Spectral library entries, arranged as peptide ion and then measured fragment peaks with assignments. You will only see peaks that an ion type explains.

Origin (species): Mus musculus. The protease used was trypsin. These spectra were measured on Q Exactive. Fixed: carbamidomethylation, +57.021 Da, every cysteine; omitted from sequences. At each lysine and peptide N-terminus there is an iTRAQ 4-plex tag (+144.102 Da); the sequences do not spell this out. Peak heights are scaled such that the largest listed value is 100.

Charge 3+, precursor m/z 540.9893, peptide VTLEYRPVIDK
136.076   27 Imm-Y
145.108   42 whole tag
169.133   10 internal PV-CO
187.144   11 internal TL-CO
197.128   8 internal PV
215.139   7 internal TL
216.182   13 a1
244.177   13 b1
291.215   100 y1
320.171   7 internal YR
344.182   6 internal TLE
345.225   13 b2
358.227   5 y5++
406.241   25 y2
430.314   7 a3
453.761   13 b6++
458.309   15 b3
517.809   63 y7++
519.326   27 y3
582.330   11 y8++
587.353   34 b4
618.392   8 y4
638.873   18 y9++
665.878   10 b10++
689.396   73 y10++
715.447   53 y5
854.527   6 y6-NH3
889.490   6 b6-NH3
Confidence: confident

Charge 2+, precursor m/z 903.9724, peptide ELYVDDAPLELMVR
136.075   8 Imm-Y
145.109   19 whole tag
175.119   40 y1
183.149   7 internal PL-CO
211.144   14 internal PL
243.133   8 internal LE
246.157   37 a1
257.160   10 y2-NH3
274.152   90 b1
340.187   39 internal PLE
359.242   9 a2
387.236   65 b2
399.150   7 internal DDAP
405.227   9 y3
453.270   15 internal PLEL
501.285   6 y4-NH3
518.312   38 y4
522.306   35 a3
550.300   41 b3
584.310   9 internal PLELM
649.369   7 b4
764.391   8 b5
857.491   19 y7
879.424   16 b6
911.502   7 y8-NH3
928.528   100 y8
950.463   16 b7
1043.554   33 y9
1158.586   27 y10
1257.651   20 y11
1420.712   17 y12
Confidence: confident

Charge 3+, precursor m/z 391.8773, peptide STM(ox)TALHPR
110.071   100 Imm-H
145.108   76 whole tag
158.092   19 y1-NH3
175.119   97 y1
205.119   16 y3++
232.141   13 b1
255.145   27 y2-NH3
272.172   84 y2
315.178   8 b2-H2O
333.189   23 b2
409.231   48 y3
416.226   14 b3-CH4SO
480.225   18 b3
522.315   36 y4
563.262   20 b4-H2O
581.273   12 b4
588.312   9 b5-CH4SO
593.352   14 y5
Confidence: confident